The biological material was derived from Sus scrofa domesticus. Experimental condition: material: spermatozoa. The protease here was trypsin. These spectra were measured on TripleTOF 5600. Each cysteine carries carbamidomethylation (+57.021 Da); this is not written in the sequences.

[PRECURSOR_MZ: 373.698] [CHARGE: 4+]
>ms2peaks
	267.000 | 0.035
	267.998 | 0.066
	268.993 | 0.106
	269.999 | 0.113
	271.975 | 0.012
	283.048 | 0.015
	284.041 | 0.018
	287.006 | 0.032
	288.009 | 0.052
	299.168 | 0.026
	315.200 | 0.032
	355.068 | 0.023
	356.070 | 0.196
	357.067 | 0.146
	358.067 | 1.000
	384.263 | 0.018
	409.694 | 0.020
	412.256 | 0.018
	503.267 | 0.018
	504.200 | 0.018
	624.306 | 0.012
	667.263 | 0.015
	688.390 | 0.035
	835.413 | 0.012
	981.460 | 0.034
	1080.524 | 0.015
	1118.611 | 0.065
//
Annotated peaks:
* 981.460 = y9
* 315.200 = y3
* 299.168 = b3
* 409.694 = y8²⁺
* 503.267 = b9²⁺
* 384.263 = a4
* 412.256 = b4
* 1080.524 = y10
* 624.306 = y6
Possible sequences:
1. VQALVYGHHGDPAK [strong, 90%]
Modifications: none | Monoisotopic mass: 1490.7630 Da | Measured neutral mass: 1490.763 Da | Stretches of unproven order: V1-A3, G7-H8, G10-D11, P12-K14